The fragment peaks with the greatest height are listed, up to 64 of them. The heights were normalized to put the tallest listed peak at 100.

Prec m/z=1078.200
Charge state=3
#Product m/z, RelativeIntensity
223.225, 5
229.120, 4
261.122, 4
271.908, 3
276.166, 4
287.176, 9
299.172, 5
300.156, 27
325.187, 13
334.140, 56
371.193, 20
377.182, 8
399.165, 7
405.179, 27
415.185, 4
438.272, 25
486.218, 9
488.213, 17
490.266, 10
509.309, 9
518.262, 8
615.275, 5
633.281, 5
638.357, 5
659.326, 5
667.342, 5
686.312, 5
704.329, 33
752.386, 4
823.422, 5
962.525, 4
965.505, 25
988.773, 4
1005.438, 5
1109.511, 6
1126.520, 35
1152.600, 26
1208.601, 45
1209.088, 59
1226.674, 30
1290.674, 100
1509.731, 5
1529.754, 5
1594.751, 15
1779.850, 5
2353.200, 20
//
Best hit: FADALDAIPLNLAENAGMDPIDTM[+15.9949]TELRAK
Confidence in the match: very likely, 90%
Modifications: oxidation on M24; Chemical formula: C139H226N36O48S2; Monoisotopic mass: 3231.5792 Da; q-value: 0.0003; Protein match: Archaeal thermosome (ths5, A0A060HJE7); Protein positions: 445-474; Observed mass: 3231.578 Da; Order taken from the database: F1-D3, D6-A7, P9-D19, P20-D22, T23-K30
Ion assignments:
965.505,y8
1290.674,y11
1208.601,y22++
334.140,b3
405.179,b4
518.262,b5
704.329,b7
1226.674,y11-CH4SO
615.275,b6-H2O
686.312,b7-H2O
377.182,a4
490.266,a5
229.120,internal-LD
299.172,internal-NLA
300.156,internal-DAL
325.187,internal-PLN
371.193,internal-ADAL
415.185,internal-DALD
438.272,internal-IPLN
509.309,internal-PLNLA
638.357,internal-PLNLAE

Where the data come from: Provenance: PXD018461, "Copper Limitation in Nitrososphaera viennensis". The analysed material came from Nitrososphaera viennensis EN76. Conditions of this sample: strain: EN76; material: cells; treatment: copper limitation (TETA chelator); time: 13 days; extract: TRIzol protein extract. Proteins were digested with trypsin. Mass spectrometer used: Q Exactive Plus. Peaks come from MaxQuant's processed lists, in which most multiply charged fragments are given as 1+.